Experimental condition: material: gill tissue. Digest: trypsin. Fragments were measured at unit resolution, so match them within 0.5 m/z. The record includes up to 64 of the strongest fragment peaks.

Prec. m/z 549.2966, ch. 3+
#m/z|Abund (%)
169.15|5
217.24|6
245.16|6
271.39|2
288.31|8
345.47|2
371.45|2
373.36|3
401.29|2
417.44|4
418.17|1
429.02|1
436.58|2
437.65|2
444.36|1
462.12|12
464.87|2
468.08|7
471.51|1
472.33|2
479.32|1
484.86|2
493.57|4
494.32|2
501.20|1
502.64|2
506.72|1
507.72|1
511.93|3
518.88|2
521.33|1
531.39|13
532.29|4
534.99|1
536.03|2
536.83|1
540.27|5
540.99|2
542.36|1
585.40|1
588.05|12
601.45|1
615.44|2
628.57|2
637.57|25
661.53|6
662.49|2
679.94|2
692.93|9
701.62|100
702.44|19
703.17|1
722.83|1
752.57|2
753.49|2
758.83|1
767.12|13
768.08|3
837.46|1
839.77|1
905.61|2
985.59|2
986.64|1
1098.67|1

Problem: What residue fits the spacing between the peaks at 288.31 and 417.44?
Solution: It works out to 129.13, which fits glutamate (E) (residue mass 129.04).

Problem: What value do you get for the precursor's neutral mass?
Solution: First m/z − 1.00728, then × 3: 1644.868 Da.

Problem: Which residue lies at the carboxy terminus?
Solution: R (arginine).

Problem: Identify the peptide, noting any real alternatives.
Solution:
* LMQVIRDELMEIR - 99%

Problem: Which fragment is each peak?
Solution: 217.24 [a2], 245.16 [b2], 288.31 [y2], 345.47 [a3], 371.45 [b6^2+], 373.36 [b3], 417.44 [y3], 462.12 [y11-18^3+], 468.08 [y11^3+], 493.57 [b8^2+], 531.39 [y8^2+ or y4-17], 540.99 [b9-18^2+], 588.05 [y9^2+], 615.44 [b10^2+], 628.57 [y10-18^2+], 637.57 [y10^2+], 661.53 [y5], 662.49 [y5 13C], 701.62 [y11^2+], 767.12 [y12^2+], 905.61 [y7]

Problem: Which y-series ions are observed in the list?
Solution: y2, y3, y5, y7, y9, y10, y11 and y12.